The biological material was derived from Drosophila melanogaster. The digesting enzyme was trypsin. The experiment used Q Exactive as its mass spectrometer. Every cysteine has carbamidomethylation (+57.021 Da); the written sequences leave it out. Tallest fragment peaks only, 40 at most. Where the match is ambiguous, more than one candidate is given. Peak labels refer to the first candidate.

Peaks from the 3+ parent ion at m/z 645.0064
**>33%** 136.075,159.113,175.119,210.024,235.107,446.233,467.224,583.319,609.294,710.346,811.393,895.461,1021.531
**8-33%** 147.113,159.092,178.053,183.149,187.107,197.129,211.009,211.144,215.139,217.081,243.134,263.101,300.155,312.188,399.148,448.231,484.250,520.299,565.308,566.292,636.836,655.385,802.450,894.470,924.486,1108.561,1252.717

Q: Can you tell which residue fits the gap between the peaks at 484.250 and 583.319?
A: The interval measures 99.069 and matches valine (V), residue mass 99.068.

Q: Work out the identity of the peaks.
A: y1 +R 175.119, y4 +AAE 446.233, y5 +Y 609.294, y6 +T 710.346, y7 +T 811.393, y8 +L 924.486, y9 +P 1021.531, y10 +S 1108.561, b5 484.250, b6 +V 583.319, b5-NH3 467.224, b6-H2O 565.308, b6-NH3 566.292, b9-H2O 894.470, b9-NH3 895.461, internal-PL-CO 183.149, internal-LT-H2O 197.129, internal-PL 211.144, internal-LT 215.139, internal-ES 217.081, internal-YA 235.107, internal-LE 243.134, immonium Y 136.075

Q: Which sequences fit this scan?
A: QIGNAVLESPLTTYAAER
Confidence in the match: 99%
Close rivals: nothing close